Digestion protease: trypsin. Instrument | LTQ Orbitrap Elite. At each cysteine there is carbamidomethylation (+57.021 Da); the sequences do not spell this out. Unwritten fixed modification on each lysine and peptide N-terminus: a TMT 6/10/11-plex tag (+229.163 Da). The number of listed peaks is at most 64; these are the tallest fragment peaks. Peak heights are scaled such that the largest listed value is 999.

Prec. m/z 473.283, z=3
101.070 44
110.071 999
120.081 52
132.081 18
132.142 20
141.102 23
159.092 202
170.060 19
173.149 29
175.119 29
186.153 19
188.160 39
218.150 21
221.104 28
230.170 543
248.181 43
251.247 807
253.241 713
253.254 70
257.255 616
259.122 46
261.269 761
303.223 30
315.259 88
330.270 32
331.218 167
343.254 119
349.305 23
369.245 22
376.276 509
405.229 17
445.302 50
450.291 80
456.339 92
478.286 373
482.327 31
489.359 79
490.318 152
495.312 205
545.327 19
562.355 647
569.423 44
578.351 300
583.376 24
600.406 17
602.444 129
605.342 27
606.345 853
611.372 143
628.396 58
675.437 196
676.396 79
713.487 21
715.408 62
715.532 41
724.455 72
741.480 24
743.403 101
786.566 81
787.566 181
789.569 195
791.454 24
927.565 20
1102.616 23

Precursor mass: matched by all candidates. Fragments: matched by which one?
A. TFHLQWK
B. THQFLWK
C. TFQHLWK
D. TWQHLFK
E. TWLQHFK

C, that is, TFQHLWK. Matched fragment ions of the b and y series: 4 for A, 5 for B, 7 for C, 2 for D and 2 for E.

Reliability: confident, 98%
Identified fragments:
- imm(H), 110.071
- b3, 606.345
- y2, 562.355
- tag ion, 230.170
- y1, 376.276
- b2, 478.286
- a3, 578.351
- imm(W), 159.092
- y3, 675.437
- b1, 331.218
- b4, 743.403
- a2, 450.291
- a4, 715.408
- imm(F), 120.081
- imm(Q), 101.070
- a1, 303.223
- y2-NH3, 545.327